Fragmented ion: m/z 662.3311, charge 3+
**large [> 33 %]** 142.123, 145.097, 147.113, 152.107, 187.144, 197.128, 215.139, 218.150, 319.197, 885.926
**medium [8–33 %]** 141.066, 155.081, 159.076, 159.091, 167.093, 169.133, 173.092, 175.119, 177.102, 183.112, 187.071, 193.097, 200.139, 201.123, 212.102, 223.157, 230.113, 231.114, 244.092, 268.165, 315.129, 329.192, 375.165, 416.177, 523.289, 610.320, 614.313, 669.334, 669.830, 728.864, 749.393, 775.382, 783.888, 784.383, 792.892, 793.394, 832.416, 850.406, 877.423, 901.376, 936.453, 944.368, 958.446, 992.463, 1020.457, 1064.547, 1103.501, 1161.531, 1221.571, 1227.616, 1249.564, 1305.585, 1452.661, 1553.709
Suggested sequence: LTADQTQYH(+57.02)FLSGFTAK
Confidence: 70%
Ions assigned: 187.14 a2 | 147.11 y1 | 197.13 b2-H2O | 218.15 y2 | 215.14 b2 | 319.20 y3 | 145.10 TA-CO internal | 885.93 y15++ | 784.38 y13-NH3++ | 728.86 y12++ | 200.14 y2-H2O | 850.41 y14++ | 244.09 DQ internal | 173.09 TA internal | 201.12 y2-NH3 | 610.32 y6 | 936.45 y16++ | 669.83 y11-NH3++ | 187.07 AD internal | 1227.62 y10 | 155.08 TA-H2O internal | 268.17 b3-H2O | 523.29 y5 | 315.13 ADQ internal | 614.31 y10++ | 793.39 y13++ isotope | 416.18 TADQ internal | 669.33 y11-H2O++ | 159.08 AD-CO internal | 792.89 y13++ | 783.89 y13-H2O++ | 230.11 QT internal | 1064.55 y9 | 212.10 QT-H2O internal

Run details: Origin (species): Escherichia coli. Digest: trypsin. Fragmentation was carried out by HCD, with Q Exactive as the instrument.